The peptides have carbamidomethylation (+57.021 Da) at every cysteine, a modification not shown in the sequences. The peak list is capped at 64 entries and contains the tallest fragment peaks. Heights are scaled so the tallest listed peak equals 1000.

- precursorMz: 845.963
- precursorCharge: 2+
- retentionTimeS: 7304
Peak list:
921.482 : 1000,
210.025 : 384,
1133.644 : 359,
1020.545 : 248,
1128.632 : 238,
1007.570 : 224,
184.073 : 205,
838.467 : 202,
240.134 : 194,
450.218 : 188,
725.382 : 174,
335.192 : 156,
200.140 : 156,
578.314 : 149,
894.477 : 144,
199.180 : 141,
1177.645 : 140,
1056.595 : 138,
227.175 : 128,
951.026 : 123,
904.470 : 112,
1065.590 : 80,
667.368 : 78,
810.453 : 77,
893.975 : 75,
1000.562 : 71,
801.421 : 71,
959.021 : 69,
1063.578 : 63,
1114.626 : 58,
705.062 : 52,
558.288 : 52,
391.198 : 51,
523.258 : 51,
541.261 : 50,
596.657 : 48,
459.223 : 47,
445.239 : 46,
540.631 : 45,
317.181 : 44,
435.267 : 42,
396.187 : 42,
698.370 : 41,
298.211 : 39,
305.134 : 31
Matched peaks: y3 = 435.267, b5 = 459.223, b6-NH3 = 541.261, b6 = 558.288, y7-NH3 = 904.470, y7 = 921.482, y8 = 1020.545, y9 = 1133.644
Shortlist:
- SSGLNVLVPPYELFR: 0.90
Molecular formula: C79H123N19O22
Matched intensity: 31%
Bonds covered: 5 of 14
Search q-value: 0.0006
Protein: NAD(P)(+)--arginine ADP-ribosyltransferase (LOC106602776, A0A1S3RFN6)
Location: 220-234
Order taken from the database: S1-N5, P9-E12, L13-R15

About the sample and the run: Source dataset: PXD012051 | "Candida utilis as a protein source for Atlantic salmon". Species: Salmo salar. Sample details: material: blood plasma. Digestion of the proteins employed trypsin. Source instrument: Q Exactive.